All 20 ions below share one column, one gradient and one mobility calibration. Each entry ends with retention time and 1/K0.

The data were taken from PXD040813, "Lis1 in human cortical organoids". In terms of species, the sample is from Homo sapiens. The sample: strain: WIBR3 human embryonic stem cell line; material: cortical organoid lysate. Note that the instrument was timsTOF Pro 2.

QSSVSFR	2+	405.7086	10.7	0.741
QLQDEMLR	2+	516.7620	28.7	0.845
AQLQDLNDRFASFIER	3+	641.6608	61.7	0.820
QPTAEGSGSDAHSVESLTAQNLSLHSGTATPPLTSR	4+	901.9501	50.6	1.046
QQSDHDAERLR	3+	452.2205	4.0	0.731
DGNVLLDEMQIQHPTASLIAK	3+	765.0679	66.5	0.897
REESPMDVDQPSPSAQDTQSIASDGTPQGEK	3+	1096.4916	39.0	1.029
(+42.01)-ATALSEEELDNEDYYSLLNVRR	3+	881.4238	75.1	1.014
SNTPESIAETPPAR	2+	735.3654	26.4	0.941
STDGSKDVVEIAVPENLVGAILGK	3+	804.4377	87.9	0.894
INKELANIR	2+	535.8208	15.7	0.884
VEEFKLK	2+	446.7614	17.7	0.792
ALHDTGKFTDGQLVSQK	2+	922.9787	26.0	1.101
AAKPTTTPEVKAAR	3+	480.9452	7.3	0.802
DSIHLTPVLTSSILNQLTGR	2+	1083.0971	84.4	1.195
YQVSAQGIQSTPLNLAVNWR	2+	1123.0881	70.6	1.190
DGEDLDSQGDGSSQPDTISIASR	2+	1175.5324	44.8	1.179
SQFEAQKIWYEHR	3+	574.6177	34.4	0.796
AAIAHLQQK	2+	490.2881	7.2	0.822
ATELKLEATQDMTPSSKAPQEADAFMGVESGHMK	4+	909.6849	53.9	1.097